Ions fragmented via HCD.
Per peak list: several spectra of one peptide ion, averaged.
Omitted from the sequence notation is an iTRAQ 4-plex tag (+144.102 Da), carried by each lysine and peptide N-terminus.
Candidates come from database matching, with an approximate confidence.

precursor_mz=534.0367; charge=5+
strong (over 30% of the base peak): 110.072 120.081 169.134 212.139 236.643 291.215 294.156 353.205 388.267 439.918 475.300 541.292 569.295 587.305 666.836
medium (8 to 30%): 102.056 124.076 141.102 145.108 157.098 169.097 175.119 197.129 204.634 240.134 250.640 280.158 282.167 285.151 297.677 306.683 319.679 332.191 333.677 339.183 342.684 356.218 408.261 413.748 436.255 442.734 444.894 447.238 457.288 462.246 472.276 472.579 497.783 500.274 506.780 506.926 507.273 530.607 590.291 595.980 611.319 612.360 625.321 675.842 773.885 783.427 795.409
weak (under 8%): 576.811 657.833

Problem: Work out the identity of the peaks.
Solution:
* 102.056 = imm(E)
* 110.072 = imm(H)
* 120.081 = imm(F)
* 145.108 = cleaved tag
* 169.134 = internal-PV-CO
* 197.129 = internal-PV
* 250.640 = b3²⁺
* 282.167 = b1
* 285.151 = b4-H2O²⁺
* 291.215 = y1
* 294.156 = b4²⁺
* 297.677 = y4-H2O²⁺
* 306.683 = y4²⁺
* 333.677 = b5-H2O²⁺
* 342.684 = b5²⁺
* 353.205 = b2
* 388.267 = y2
* 413.748 = y6²⁺
* 457.288 = y3-H2O
* 462.246 = b8-H3PO4²⁺
* 472.276 = a3
* 475.300 = y3
* 500.274 = b3
* 506.780 = y8²⁺
* 507.273 = y8²⁺ 13C
* 541.292 = y9-H3PO4²⁺
* 569.295 = b4-H2O
* 576.811 = y10-H3PO4²⁺
* 587.305 = b4
* 612.360 = y4
* 783.427 = b6

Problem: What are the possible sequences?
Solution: {"HAFSPVAS(ph)VES(ph)AS(ph)GETLHSPK": "fairly confident, 85%", "HAFSPVAS(ph)VES(ph)ASGET(ph)LHSPK": "doubtful, 5%"}
The fragments leave the site open.

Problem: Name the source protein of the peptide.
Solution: Alpha-2-HS-glycoprotein (Ahsg, P29699), residues 302 to 322.

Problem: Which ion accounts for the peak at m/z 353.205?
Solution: m/z 353.205 is identified as b2, representing the first 2 residues (HA), charge 1+.